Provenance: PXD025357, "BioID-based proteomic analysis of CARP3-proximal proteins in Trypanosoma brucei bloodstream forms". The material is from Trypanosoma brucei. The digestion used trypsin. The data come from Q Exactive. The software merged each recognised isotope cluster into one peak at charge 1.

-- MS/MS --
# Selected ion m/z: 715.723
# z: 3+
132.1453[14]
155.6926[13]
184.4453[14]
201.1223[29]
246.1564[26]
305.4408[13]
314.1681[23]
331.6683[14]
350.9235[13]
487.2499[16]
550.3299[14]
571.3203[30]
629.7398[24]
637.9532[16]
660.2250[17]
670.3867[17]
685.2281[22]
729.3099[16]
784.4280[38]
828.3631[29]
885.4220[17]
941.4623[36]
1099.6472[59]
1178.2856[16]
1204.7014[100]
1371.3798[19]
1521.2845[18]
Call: NGEDALQVLPPLLNVVPEAR isolated at M+1 80%
Annotation: [(246.1564, "y2"), (571.3203, "y5"), (670.3867, "y6"), (784.4280, "y7"), (1204.7014, "y11")]